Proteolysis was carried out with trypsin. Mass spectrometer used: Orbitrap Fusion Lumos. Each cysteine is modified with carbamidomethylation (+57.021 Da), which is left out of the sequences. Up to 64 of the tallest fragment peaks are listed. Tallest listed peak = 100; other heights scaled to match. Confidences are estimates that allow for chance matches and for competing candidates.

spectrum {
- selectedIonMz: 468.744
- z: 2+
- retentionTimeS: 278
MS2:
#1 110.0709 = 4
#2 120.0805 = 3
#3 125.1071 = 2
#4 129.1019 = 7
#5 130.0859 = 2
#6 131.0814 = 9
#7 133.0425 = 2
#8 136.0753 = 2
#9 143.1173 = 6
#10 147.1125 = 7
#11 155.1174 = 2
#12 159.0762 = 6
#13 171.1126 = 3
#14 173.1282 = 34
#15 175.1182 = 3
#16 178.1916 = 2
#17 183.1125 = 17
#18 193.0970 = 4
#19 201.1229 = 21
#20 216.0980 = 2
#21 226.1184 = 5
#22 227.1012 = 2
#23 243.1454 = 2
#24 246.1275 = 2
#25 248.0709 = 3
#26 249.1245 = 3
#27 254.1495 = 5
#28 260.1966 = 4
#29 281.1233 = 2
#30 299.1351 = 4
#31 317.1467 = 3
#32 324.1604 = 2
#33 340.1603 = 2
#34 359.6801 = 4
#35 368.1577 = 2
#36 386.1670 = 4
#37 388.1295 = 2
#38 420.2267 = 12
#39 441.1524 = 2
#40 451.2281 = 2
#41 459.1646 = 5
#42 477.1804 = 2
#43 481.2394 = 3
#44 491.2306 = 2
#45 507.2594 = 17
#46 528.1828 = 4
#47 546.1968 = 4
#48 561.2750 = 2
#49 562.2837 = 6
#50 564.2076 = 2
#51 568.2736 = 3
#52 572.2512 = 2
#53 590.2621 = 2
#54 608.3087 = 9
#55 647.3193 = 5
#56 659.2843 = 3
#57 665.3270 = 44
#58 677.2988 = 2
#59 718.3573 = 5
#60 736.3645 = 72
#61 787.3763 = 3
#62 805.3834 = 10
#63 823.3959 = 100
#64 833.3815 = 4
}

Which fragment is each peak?
129.1019 y1-18; 130.0859 y1-17; 131.0814 SA-28 internal; 133.0425 imm. C(cam); 147.1125 y1; 159.0762 SA internal; 173.1282 a2; 183.1125 b2-18; 201.1229 b2; 216.0980 SAG internal; 248.0709 SC internal; 254.1495 b3-18; 260.1966 y2; 317.1467 SAGT internal; 324.1604 y6-18^2+; 359.6801 y7-18^2+; 420.2267 y3; 507.2594 y4; 608.3087 y5; 647.3193 y6-18; 659.2843 b7-18; 665.3270 y6; 718.3573 y7-18; 736.3645 y7; 805.3834 y8-18; 823.3959 y8

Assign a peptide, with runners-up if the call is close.
ISAGTSCIK
Estimated probability: 0.99

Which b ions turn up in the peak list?
b2.

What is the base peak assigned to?
For m/z 823.3959, the assignment is y8: the last 8 residues (SAGTSCIK), charge 1+.